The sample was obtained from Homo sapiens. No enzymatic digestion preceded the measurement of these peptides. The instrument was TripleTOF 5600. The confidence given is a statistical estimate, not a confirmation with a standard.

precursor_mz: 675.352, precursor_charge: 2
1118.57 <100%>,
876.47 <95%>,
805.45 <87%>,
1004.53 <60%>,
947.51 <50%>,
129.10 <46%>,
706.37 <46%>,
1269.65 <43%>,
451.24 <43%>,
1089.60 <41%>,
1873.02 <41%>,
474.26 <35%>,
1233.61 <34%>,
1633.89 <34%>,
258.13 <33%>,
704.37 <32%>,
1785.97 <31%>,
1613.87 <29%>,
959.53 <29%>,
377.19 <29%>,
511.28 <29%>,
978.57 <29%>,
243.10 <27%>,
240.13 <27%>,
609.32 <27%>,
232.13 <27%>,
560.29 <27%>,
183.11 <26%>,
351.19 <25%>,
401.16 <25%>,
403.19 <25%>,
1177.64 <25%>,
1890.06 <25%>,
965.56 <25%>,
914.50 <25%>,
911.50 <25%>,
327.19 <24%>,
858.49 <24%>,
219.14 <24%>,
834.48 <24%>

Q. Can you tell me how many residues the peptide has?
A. Residues: 13.

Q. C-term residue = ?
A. Asparagine, written N.

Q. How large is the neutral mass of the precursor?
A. M = (m/z − 1.00728) × 2 = 1348.689 Da.

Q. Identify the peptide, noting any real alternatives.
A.
* TPLHWAVAAGNVN - 0.99

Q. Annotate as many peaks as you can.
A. {"232.13": "y2", "403.19": "y4", "706.37": "b6", "805.45": "b7", "876.47": "b8", "947.51": "b9", "474.26": "b9²⁺", "1004.53": "b10", "1118.57": "b11", "609.32": "b12²⁺"}